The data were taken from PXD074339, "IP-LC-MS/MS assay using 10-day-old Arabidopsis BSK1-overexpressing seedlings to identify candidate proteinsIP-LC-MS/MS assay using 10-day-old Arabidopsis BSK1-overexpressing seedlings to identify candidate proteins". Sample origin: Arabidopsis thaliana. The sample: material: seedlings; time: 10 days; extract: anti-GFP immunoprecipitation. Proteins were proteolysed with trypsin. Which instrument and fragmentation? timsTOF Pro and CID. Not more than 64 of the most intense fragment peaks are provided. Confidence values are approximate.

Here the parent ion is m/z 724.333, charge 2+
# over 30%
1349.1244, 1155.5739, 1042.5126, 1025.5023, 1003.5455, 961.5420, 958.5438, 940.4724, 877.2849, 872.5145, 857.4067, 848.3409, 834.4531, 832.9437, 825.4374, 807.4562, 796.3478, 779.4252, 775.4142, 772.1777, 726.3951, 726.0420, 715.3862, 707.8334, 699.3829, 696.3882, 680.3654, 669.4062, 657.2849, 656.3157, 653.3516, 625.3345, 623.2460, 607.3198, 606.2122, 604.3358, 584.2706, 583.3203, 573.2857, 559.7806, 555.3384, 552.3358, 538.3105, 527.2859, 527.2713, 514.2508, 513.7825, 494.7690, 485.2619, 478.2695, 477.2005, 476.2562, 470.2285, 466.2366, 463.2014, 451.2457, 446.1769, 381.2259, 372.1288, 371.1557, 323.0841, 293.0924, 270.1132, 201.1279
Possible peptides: {"VTGPDILEC(+57.02)GINC(+57.02)": "90%"}
Modified residues: carbamidomethylation on C9 and carbamidomethylation on C13; Matched intensity: 16%; Cleavages seen: 5 of 12; Neutral mass: 1446.651 Da; Stretches of unproven order: V1-D5, G10-I11, N12-C13
Peak labels: 293.0924 (y(2)), 463.2014 (y(4)), 470.2285 (b(5)), 696.3882 (b(7)), 825.4374 (b(8)), 1155.5739 (b(11)), 446.1769 (y(4)-NH3), 606.2122 (y(5)-NH3), 848.3409 (y(7)-NH3)